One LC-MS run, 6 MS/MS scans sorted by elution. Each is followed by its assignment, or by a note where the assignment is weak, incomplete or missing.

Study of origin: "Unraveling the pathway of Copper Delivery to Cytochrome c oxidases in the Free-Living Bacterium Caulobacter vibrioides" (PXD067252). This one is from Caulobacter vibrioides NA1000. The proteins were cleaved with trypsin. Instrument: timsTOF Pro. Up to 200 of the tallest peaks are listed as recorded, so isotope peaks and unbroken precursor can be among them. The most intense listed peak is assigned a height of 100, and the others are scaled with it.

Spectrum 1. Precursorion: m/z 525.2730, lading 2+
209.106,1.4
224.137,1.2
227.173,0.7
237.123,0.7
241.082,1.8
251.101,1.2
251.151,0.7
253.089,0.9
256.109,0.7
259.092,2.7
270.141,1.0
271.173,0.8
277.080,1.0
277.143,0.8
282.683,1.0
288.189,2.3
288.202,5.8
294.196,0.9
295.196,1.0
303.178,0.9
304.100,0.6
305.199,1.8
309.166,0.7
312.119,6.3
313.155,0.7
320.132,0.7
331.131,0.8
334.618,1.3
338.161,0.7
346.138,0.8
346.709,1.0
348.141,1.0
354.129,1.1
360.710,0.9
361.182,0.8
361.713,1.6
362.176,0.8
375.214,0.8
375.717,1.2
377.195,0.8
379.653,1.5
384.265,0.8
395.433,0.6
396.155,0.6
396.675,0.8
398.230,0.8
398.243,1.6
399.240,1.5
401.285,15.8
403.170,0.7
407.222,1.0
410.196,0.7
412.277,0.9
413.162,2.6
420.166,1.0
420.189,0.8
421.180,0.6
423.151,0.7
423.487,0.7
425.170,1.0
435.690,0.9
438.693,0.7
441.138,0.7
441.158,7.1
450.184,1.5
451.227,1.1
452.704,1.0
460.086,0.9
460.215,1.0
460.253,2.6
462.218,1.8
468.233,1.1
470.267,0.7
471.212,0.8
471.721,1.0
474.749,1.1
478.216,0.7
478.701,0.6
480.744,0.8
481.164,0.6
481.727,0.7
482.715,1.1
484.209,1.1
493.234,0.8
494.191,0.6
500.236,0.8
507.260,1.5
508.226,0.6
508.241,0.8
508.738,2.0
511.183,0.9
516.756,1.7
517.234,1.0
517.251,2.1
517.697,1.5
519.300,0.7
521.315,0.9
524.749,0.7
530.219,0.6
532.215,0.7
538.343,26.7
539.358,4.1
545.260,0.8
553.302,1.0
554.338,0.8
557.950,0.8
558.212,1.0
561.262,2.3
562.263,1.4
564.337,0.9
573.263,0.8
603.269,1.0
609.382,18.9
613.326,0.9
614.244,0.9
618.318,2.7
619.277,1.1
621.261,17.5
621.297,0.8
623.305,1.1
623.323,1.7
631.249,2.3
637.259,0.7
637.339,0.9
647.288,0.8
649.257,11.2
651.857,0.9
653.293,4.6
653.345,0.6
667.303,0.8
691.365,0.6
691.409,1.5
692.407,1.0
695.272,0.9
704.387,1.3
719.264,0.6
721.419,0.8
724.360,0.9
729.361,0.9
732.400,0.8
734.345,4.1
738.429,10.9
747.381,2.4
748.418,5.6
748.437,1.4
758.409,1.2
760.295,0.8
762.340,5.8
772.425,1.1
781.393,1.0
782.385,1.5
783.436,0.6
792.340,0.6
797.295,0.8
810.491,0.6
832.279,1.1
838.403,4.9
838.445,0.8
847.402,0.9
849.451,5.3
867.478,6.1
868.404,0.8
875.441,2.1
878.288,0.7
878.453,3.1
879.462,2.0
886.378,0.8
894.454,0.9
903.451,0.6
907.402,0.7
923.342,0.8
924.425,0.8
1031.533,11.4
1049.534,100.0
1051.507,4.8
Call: (pyro)-EAEEAHIIR, 0.70
Explained peaks: y2-NH3+ = 271.17 | y2+ = 288.20 | y5++ = 305.20 | b3+ = 312.12 | y6-H2O++ = 360.71 | y3-NH3+ = 384.27 | y3+ = 401.29 | b4-H2O+ = 423.15 | b4+ = 441.16 | int. EAHI = 451.23 | b5-H2O+ = 494.19 | prec-NH3++ = 516.76 | y4-NH3+ = 521.32 | y4+ = 538.34 | y5+ = 609.38 | a6+ = 621.26 | b6-H2O+ = 631.25 | b6+ = 649.26 | a7+ = 734.35 | y6+ = 738.43 | b7+ = 762.34 | y7-H2O+ = 849.45 | y7+ = 867.48 | b8+ = 875.44 | prec+ = 1049.53

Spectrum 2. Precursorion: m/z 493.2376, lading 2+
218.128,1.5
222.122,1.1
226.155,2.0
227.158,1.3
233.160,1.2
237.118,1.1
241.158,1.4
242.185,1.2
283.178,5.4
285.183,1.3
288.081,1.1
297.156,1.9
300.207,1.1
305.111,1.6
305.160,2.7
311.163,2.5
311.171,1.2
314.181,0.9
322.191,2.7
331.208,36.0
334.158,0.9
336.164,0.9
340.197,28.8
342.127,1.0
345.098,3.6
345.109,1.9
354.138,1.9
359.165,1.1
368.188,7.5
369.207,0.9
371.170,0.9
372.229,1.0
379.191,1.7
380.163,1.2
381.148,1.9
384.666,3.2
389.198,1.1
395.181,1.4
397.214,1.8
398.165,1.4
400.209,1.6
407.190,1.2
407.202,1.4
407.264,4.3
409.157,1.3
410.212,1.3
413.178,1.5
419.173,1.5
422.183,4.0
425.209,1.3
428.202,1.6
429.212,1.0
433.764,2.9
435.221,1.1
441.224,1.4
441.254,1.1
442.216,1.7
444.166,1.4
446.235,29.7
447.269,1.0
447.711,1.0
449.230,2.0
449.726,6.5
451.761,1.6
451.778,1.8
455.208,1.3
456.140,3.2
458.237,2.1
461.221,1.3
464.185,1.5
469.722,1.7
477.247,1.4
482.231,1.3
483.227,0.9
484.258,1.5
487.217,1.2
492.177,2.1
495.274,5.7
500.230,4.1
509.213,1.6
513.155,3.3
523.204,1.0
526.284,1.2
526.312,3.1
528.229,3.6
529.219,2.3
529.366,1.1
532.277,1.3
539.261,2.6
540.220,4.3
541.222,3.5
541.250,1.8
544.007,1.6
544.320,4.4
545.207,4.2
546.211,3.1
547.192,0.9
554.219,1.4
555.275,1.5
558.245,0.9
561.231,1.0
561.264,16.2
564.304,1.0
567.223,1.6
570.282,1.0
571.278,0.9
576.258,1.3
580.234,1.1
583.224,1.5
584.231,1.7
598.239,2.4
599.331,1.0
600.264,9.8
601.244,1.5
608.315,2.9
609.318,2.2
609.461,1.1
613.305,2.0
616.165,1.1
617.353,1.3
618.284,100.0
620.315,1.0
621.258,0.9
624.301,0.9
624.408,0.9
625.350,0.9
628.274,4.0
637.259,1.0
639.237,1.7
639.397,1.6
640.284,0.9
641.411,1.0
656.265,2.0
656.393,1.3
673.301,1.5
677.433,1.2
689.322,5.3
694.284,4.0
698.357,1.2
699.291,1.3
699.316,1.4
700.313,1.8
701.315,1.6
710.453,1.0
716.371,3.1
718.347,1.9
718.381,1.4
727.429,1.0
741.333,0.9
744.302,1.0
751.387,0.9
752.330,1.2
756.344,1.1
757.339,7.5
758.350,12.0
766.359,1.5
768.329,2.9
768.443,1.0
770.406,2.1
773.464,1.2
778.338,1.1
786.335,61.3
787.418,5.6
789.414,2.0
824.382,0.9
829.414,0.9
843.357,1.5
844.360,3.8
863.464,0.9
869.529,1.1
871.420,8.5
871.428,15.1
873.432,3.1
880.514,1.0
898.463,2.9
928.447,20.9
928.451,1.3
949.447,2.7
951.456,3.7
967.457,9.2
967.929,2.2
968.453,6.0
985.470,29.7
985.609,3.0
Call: GGLS(-h2o)AGDDGVR, 0.90
Explained peaks: int. GDD = 288.08 | b4+ = 297.16 | int. GLS(-h2o)A = 311.17 | y3-NH3+ = 314.18 | y3+ = 331.21 | a5+ = 340.20 | b5+ = 368.19 | b6-H2O+ = 407.20 | b6+ = 425.21 | y4-NH3+ = 429.21 | y4+ = 446.24 | y5+ = 561.26 | y6+ = 618.28 | b8-H2O+ = 637.26 | y7+ = 689.32 | b9-H2O+ = 694.28 | y8+ = 758.35 | y9+ = 871.43 | y10+ = 928.45 | prec+ = 985.47

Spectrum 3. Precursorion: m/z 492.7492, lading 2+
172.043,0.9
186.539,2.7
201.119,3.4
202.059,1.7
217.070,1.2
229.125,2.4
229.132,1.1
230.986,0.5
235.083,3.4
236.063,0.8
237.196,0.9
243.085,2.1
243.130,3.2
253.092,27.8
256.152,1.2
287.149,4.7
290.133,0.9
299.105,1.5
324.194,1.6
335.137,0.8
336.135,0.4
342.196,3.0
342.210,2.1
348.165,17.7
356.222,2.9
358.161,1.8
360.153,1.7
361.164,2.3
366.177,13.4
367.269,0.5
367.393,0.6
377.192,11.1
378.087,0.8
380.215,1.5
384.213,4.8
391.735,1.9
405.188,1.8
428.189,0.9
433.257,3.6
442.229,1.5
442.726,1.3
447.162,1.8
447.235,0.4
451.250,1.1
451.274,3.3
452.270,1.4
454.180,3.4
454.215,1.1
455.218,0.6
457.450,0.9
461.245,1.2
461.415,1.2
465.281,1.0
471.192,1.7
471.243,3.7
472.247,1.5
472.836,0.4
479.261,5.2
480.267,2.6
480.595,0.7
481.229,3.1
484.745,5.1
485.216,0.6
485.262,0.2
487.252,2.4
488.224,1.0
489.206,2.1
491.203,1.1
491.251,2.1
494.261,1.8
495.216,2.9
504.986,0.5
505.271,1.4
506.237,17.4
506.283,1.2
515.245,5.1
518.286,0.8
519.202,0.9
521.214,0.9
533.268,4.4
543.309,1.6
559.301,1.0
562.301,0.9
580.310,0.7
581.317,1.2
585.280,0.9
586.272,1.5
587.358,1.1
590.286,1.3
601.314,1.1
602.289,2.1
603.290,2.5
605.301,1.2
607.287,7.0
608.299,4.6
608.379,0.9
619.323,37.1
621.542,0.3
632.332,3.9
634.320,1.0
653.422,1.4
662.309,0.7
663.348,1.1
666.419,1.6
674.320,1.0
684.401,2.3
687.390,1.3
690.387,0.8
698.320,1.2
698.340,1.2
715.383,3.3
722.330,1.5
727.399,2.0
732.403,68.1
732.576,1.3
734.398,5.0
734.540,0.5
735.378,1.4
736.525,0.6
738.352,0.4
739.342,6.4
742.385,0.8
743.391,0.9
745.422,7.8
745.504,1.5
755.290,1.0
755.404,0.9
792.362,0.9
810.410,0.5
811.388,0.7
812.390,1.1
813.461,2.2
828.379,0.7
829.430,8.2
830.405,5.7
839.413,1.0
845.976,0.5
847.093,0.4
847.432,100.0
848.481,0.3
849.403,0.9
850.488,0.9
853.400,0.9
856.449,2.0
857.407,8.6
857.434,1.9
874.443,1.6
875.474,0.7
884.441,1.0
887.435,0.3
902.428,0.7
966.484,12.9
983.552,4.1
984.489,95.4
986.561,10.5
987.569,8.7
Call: HDLIEMAR, 0.99
Explained peaks: y2-NH3+ = 229.13 | b2-H2O+ = 235.08 | b2+ = 253.09 | b3-H2O+ = 348.17 | b6-H2O++ = 361.16 | b3+ = 366.18 | y3+ = 377.19 | b4-H2O+ = 461.25 | int. DLIE = 471.24 | int. DLIE isotope = 472.25 | b4+ = 479.26 | b4+ isotope = 480.27 | y4-H2O+ = 488.22 | y4-NH3+ = 489.21 | y4+ = 506.24 | a5+ = 580.31 | b5-H2O+ = 590.29 | y5-H2O+ = 601.31 | y5-NH3+ = 602.29 | b5+ = 608.30 | y5+ = 619.32 | y6-NH3+ = 715.38 | y6+ = 732.40 | b6+ = 739.34 | b7-H2O+ = 792.36 | y7-H2O+ = 829.43 | y7-NH3+ = 830.41 | y7+ = 847.43 | prec+ = 984.49

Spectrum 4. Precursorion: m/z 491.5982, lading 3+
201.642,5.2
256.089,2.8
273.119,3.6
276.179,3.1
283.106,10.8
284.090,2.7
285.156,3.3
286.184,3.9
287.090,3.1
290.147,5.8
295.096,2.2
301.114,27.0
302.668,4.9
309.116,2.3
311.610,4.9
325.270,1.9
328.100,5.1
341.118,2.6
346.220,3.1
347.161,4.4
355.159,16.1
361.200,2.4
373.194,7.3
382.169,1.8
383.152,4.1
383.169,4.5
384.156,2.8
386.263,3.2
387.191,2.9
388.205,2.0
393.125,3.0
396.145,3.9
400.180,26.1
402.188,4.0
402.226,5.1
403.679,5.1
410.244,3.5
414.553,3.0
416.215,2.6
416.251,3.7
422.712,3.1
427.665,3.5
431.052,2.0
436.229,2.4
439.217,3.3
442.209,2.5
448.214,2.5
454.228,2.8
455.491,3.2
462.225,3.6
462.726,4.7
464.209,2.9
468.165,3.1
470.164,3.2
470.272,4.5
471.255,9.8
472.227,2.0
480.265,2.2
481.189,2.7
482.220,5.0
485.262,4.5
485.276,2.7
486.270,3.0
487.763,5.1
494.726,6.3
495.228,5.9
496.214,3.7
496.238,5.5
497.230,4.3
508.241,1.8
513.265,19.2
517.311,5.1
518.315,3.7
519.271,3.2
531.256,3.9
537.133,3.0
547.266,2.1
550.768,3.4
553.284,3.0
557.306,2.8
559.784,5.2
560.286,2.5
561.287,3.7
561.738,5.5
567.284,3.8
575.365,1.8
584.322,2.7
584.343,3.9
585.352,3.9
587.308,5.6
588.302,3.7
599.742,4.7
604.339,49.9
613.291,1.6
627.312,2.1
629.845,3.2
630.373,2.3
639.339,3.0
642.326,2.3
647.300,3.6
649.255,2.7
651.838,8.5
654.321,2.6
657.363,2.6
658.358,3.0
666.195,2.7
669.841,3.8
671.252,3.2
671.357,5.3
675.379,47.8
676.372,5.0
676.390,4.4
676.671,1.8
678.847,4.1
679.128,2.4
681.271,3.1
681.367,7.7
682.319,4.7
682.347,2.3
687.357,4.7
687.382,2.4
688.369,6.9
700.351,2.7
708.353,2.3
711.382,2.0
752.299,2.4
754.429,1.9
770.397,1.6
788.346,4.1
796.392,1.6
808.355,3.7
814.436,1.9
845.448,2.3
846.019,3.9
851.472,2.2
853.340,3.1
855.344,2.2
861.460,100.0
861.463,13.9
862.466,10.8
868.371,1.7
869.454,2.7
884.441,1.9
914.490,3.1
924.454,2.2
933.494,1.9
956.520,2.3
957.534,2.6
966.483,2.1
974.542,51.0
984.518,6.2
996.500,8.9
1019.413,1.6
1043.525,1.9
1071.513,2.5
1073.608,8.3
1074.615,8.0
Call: VN(deam)GQVIWASDVKR, 0.99
Explained peaks: y3++ = 201.64 | int. GQV = 285.16 | y2-NH3+ = 286.18 | int. N(deam)GQ = 301.11 | y5++ = 302.67 | b4-H2O+ = 382.17 | b4-NH3+ = 383.15 | b4+ = 400.18 | y7-NH3++ = 422.71 | int. VIWA = 470.27 | b5-NH3+ = 482.22 | y4+ = 517.31 | y5-NH3+ = 587.31 | y5+ = 604.34 | y11++ = 629.85 | y6-H2O+ = 657.36 | y6-NH3+ = 658.36 | y6+ = 675.38 | y12-NH3++ = 678.85 | y12++ = 687.36 | y7+ = 861.46 | y7+ isotope = 862.47 | b8+ = 869.45 | y8-H2O+ = 956.52 | y8+ = 974.54 | b10+ = 1071.51 | y9+ = 1073.61 | y9+ isotope = 1074.62

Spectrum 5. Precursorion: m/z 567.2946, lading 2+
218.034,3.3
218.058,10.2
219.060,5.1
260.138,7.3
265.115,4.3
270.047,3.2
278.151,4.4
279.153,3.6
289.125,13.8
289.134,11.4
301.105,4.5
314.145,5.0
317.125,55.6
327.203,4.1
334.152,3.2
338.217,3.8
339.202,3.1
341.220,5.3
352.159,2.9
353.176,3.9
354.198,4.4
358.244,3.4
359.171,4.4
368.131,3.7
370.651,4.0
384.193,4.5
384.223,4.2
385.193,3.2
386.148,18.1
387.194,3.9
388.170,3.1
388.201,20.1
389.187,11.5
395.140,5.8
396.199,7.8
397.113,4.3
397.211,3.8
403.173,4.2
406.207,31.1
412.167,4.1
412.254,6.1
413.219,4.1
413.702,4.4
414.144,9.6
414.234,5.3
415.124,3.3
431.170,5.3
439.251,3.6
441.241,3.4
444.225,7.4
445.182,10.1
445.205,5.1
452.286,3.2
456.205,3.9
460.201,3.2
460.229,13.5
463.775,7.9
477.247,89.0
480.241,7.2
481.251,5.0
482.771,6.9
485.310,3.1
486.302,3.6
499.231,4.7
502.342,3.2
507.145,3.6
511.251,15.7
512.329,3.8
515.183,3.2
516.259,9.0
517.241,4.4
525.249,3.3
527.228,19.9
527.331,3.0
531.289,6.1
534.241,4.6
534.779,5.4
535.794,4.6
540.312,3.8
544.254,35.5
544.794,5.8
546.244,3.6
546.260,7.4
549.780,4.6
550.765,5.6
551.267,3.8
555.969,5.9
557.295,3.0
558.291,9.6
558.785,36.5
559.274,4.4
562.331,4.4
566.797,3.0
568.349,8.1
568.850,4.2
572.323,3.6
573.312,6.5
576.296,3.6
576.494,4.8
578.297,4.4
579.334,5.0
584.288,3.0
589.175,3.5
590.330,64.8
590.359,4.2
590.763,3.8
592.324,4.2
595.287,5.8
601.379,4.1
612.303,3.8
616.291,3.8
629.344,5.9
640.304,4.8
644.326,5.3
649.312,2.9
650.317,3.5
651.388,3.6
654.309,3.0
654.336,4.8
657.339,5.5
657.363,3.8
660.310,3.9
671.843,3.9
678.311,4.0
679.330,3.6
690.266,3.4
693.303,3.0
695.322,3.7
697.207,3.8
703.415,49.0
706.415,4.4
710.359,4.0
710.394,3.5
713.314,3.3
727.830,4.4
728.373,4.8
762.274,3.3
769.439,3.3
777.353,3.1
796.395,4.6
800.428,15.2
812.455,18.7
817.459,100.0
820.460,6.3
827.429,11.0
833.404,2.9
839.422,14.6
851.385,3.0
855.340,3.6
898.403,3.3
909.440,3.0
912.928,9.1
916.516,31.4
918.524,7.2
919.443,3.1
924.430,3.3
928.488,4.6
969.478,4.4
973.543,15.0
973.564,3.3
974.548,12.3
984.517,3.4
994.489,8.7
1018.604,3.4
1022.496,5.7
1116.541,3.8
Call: C(cam)GVNLLAQMK, 0.99
Explained peaks: b2+ = 218.06 | y2+ = 278.15 | a3+ = 289.13 | b3+ = 317.13 | int. VNL = 327.20 | int. GVNL = 384.22 | y3-H2O+ = 388.20 | y3-NH3+ = 389.19 | a4+ = 403.17 | y3+ = 406.21 | int. NLLA = 412.25 | b4-NH3+ = 414.14 | b4+ = 431.17 | int. LAQM = 444.23 | y4-NH3+ = 460.23 | y4+ = 477.25 | a5+ = 516.26 | b5-NH3+ = 527.23 | b5+ = 544.25 | prec-H2O++ = 558.29 | prec-NH3++ = 558.79 | y5-NH3+ = 573.31 | y5+ = 590.33 | a6+ = 629.34 | b6-NH3+ = 640.30 | b6+ = 657.34 | y6+ = 703.42 | b7-H2O+ = 710.36 | b7+ = 728.37 | y7-NH3+ = 800.43 | y7+ = 817.46 | y8+ = 916.52 | b9-H2O+ = 969.48 | y9+ = 973.54 | y9+ isotope = 974.55

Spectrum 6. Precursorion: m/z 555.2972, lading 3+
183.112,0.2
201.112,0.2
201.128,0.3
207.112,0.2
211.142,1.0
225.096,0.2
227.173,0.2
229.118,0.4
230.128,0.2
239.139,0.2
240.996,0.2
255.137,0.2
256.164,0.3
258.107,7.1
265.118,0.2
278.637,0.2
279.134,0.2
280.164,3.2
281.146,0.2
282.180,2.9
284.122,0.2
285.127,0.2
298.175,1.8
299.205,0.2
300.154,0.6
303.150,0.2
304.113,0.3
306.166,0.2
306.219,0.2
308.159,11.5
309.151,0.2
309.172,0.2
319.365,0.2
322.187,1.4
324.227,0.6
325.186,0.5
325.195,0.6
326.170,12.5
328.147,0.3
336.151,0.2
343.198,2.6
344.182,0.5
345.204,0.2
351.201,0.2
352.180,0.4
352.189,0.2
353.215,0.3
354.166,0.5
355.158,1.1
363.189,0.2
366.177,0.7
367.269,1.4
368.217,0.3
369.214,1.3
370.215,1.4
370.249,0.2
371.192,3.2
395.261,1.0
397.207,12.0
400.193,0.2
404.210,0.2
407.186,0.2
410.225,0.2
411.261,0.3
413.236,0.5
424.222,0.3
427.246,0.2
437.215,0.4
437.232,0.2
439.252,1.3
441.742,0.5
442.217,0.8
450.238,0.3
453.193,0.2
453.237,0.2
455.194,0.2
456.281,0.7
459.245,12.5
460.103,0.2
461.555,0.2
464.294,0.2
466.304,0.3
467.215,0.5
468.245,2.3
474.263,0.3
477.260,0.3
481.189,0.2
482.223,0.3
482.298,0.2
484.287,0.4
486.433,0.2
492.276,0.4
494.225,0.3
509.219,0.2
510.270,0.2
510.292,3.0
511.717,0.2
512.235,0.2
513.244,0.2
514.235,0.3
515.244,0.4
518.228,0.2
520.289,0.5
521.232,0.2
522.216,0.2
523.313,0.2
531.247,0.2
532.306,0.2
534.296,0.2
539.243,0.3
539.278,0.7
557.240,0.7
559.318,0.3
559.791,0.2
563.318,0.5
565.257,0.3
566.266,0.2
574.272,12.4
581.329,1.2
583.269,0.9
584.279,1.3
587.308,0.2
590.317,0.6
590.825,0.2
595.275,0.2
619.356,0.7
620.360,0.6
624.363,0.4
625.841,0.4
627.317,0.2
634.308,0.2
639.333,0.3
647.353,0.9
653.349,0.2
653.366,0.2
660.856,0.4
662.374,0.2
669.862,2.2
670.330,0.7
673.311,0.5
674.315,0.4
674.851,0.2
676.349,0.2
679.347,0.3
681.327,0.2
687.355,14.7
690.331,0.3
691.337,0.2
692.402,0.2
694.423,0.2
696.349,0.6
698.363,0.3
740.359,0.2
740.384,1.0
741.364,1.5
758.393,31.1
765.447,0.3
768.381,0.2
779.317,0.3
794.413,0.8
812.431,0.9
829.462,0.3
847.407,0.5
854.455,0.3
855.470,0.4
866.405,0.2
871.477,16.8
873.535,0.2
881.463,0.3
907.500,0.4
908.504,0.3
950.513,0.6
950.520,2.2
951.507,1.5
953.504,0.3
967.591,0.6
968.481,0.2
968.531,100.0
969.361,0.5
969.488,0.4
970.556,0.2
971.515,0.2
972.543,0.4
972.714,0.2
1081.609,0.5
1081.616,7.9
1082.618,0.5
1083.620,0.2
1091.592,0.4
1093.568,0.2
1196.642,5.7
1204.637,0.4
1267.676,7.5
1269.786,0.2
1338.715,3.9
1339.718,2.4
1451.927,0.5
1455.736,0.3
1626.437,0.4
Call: (pyro)-ETLAADIPLAIDHFR, 0.70
Explained peaks: int. IP = 211.14 | int. DI = 229.12 | y3++ = 230.13 | int. LAA = 256.16 | int. AAD = 258.11 | y4-H2O++ = 278.64 | int. PLA = 282.18 | a3+ = 298.18 | int. ADI = 300.15 | b3-H2O+ = 308.16 | y2+ = 322.19 | int. IPL = 324.23 | b3+ = 326.17 | y5++ = 344.18 | int. IDH = 366.18 | a4+ = 369.21 | int. LAAD = 371.19 | int. IPLA = 395.26 | b4+ = 397.21 | int. LAID = 413.24 | int. AIDH = 437.22 | int. DIPL = 439.25 | y3-NH3+ = 442.22 | b5-H2O+ = 450.24 | y3+ = 459.25 | b5+ = 468.25 | int. PLAID = 510.29 | int. IDHF = 513.24 | y9-H2O++ = 532.31 | y4-NH3+ = 557.24 | b6-H2O+ = 565.26 | y4+ = 574.27 | b6+ = 583.27 | int. PLAIDH = 647.35 | y12-H2O++ = 660.86 | y12++ = 669.86 | y5-NH3+ = 670.33 | y5+ = 687.36 | b7+ = 696.35 | y6-H2O+ = 740.38 | y6-NH3+ = 741.36 | y6+ = 758.39 | y7-NH3+ = 854.46 | y7+ = 871.48 | y8-H2O+ = 950.52 | y8-NH3+ = 951.51 | y8+ = 968.53 | y9+ = 1081.62 | y9+ isotope = 1082.62 | y9+ 2nd isotope = 1083.62 | y10+ = 1196.64 | y11+ = 1267.68 | y12+ = 1338.72 | y12+ isotope = 1339.72